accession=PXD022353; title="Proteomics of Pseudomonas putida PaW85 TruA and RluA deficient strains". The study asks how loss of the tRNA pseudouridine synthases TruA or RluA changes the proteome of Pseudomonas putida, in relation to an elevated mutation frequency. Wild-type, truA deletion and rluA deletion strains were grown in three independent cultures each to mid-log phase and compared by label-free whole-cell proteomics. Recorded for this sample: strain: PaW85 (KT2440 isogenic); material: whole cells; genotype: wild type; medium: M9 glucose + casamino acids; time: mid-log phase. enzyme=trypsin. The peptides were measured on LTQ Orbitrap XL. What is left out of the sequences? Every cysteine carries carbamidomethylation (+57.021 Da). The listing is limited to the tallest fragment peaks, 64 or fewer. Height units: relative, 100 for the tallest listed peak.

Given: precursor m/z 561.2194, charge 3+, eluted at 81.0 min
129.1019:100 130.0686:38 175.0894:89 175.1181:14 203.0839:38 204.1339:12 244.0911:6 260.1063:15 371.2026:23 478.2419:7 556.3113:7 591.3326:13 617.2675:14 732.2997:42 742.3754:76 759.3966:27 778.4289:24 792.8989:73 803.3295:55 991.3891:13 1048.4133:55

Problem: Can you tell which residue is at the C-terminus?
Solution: Lysine, K.

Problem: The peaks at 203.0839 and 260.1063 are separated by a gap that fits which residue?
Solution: Gap 57.0224: glycine (G), residue mass 57.0215.

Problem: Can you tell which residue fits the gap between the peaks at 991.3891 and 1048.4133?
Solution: Peak-to-peak difference 57.0242; matches glycine (G), residue mass 57.0215.

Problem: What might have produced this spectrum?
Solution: MAGMDQGGMADMDHSK
Confidence in the match: confident
Runners-up: none

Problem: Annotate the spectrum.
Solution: 129.1019 y1-H2O; 175.0894 a2; 203.0839 b2; 244.0911 internal DQ; 260.1063 b3; 371.2026 y3; 617.2675 y5; 732.2997 y6; 803.3295 y7; 991.3891 y9; 1048.4133 y10

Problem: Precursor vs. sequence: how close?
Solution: Calculated m/z: 561.2194; error: 0.0 ppm.

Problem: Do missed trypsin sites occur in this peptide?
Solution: None present.

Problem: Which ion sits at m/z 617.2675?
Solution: m/z: 617.2675 | Ion: y5 | Description: the last 5 residues (MDHSK), charge 1+

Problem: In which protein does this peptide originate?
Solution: Copper resistance protein A (copA-II, Q88C03), residues 457 to 472.